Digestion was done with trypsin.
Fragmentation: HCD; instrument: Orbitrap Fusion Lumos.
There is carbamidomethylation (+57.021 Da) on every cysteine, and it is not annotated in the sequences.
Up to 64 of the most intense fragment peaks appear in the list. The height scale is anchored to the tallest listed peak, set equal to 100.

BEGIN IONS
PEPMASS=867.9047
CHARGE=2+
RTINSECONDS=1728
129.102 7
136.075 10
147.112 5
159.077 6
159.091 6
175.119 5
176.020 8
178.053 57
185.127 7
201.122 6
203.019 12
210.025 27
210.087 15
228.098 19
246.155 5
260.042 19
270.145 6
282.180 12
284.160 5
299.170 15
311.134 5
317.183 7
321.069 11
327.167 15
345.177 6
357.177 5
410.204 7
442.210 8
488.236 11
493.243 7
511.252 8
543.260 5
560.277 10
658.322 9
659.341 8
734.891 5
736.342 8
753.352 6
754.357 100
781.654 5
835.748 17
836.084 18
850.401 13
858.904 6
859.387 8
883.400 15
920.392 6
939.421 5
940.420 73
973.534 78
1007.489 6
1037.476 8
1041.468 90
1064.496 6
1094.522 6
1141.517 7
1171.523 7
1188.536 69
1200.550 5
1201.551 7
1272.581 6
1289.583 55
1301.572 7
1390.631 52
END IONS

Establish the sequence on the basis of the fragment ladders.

Charge 2+ and m/z 867.9047 put the neutral mass of the precursor at 1733.795 Da.

Reading from the C-terminal end, the y series starts at water plus a proton (19.018):
y1 185.127: +166.109 = R(+10.01)
y2 282.180: +97.053 = P
y3 442.210: +160.030 = C(+57.02)
y4 543.260: +101.050 = T
y6 754.357: +211.097 = tentatively N + P, order unknown
y7 883.400: +129.043 = E
y8 940.420: +57.020 = G
y9 1041.468: +101.048 = T
y10 1188.536: +147.068 = F
y11 1289.583: +101.047 = T
y12 1390.631: +101.048 = T
Beyond the last y ion, up to the whole peptide (MH+): 344.17 = a gap of unknown composition

The b ladder begins at 1.007 (a proton) and is read from the N-terminus:
b2 159.077: +158.070 = tentatively A + S, or G + T, order unknown
b4 345.177: +186.100 = tentatively S + V, order unknown

From these steps alone: <158.070><186.100>TTFTGE<211.097>TCPR[+10.0083].

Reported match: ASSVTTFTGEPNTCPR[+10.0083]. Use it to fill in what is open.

AS accounts for the 158.070 gap (calc. 158.069).
SV accounts for the 186.100 gap (calc. 186.100).
PN accounts for the 211.097 gap (calc. 211.096).
Calculated mass 1733.792 Da; observed 1733.795 Da.

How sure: very high, 99%
Fragment annotation: 159.077 b2; 185.127 y1; 201.122 VT internal; 228.098 b3-H2O; 282.180 y2; 317.183 a4; 327.167 b4-H2O; 345.177 b4; 442.210 y3; 543.260 y4; 736.342 y6-H2O; 754.357 y6; 858.904 p-H2O 2+; 859.387 p-NH3 2+; 883.400 y7; 940.420 y8; 1041.468 y9; 1188.536 y10; 1289.583 y11; 1390.631 y12